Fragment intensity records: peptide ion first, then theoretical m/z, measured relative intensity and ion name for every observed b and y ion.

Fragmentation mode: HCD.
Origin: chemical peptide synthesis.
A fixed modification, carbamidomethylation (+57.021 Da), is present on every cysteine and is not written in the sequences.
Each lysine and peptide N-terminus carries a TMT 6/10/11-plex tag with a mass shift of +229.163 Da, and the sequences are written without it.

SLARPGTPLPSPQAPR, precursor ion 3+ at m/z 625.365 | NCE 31
picco 175.12: 23 "y1", picco 272.17: 11 "y2", picco 284.66: 10 "y5 2+", picco 317.20: 6 "b1", picco 329.22: 49 "b4 2+"
picco 343.21: 5 "y3", picco 376.71: 21 "y7 2+", picco 406.25: 4 "b6 2+", picco 430.29: 5 "b2", picco 456.78: 28 "b7 2+"
picco 471.27: 1 "y4", picco 481.77: 7 "y9 2+", picco 501.32: 6 "b3", picco 505.30: 4 "b8 2+", picco 561.85: 44 "b9 2+"
picco 568.32: 18 "y5", picco 610.37: 21 "b10 2+", picco 653.89: 48 "b11 2+", picco 702.41: 4 "b12 2+", picco 722.90: 5 "y14 2+"
picco 752.40: 100 "y7", picco 766.44: 50 "b13 2+", picco 779.45: 13 "y15 2+", picco 801.96: 63 "b14 2+", picco 811.50: 2 "b6"
picco 850.49: 12 "b15 2+", picco 865.49: 10 "y8", picco 912.55: 5 "b7", picco 962.54: 49 "y9", picco 1063.59: 5 "y10"
picco 1122.68: 7 "b9", picco 1217.66: 26 "y12"

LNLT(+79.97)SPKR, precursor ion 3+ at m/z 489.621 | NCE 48
picco 175.12: 50 "y1", picco 315.22: 9 "y3 2+", picco 343.25: 50 "b1", picco 358.73: 7 "y4 2+", picco 457.30: 100 "b2"
picco 570.38: 15 "b3", picco 629.43: 3 "y3", picco 716.46: 2 "y4"

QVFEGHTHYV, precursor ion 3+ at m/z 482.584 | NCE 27
picco 118.09: 5 "y1", picco 120.08: 39 "immonium F", picco 281.15: 32 "y2", picco 328.66: 11 "y5 2+", picco 357.17: 23 "y6 2+"
picco 358.23: 23 "b1", picco 418.21: 7 "y3", picco 421.69: 5 "y7 2+", picco 457.30: 75 "b2", picco 464.25: 12 "b6 2+"
picco 495.23: 4 "y8 2+", picco 514.77: 18 "b7 2+", picco 519.26: 12 "y4", picco 583.30: 100 "b8 2+", picco 604.37: 24 "b3"
picco 656.32: 8 "y5", picco 664.83: 19 "b9 2+", picco 713.34: 18 "y6", picco 733.41: 15 "b4", picco 790.43: 12 "b5"
picco 842.38: 12 "y7", picco 927.49: 4 "b6", picco 989.45: 3 "y8", picco 1028.54: 7 "b7"